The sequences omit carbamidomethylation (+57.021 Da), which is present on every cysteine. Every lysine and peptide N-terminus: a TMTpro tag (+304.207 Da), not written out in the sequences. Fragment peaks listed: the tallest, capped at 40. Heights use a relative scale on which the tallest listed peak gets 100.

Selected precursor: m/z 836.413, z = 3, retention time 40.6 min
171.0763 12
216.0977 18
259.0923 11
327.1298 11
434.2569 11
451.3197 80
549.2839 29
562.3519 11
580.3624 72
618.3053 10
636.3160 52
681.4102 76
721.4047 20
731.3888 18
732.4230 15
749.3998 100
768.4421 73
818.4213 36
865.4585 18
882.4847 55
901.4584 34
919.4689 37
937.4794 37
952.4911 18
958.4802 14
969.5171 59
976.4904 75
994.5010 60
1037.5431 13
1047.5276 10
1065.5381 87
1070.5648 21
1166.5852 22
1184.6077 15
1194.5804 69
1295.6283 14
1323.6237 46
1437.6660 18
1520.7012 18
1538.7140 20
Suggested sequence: EDSLSTGAEENTSNSTEK (prob. 99%)
Modifications: only the fixed ones; Elemental formula: C89[13C]14H169N23[15N]4O44; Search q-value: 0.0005; From protein: Isoform 3 of Breast carcinoma-amplified sequence 1 homolog (Bcas1, Q3ZB98-3); Residues: 429-446; Observed mass: 2506.217 Da; Residues whose order the peaks leave open: S5-T6
Fragment annotation:
171.0763 12 n/a
216.0977 18 NT internal
259.0923 11 EE internal
327.1298 11 n/a
434.2569 11 b1
451.3197 80 y1
549.2839 29 b2
562.3519 11 y2-H2O
580.3624 72 y2
618.3053 10 b3-H2O
636.3160 52 b3
681.4102 76 y3
721.4047 20 a4
731.3888 18 b4-H2O
732.4230 15 n/a
749.3998 100 b4
768.4421 73 y4
818.4213 36 b5-H2O
865.4585 18 y5-NH3
882.4847 55 y5
901.4584 34 n/a
919.4689 37 b6-H2O
937.4794 37 b6
952.4911 18 y6-NH3
958.4802 14 n/a
969.5171 59 y6
976.4904 75 b7-H2O
994.5010 60 b7
1037.5431 13 a8
1047.5276 10 b8-H2O
1065.5381 87 b8
1070.5648 21 y7
1166.5852 22 a9
1184.6077 15 y8
1194.5804 69 b9
1295.6283 14 y9-H2O
1323.6237 46 b10
1437.6660 18 b11
1520.7012 18 b12-H2O
1538.7140 20 b12

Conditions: The material is from Rattus norvegicus. The sample: material: hippocampus; time: aged (70 weeks old at start); tmt mix: ethanol gavage and water gavage rats; fraction: 5. Enzymatic digestion was performed using trypsin. MS/MS acquired on Q Exactive HF.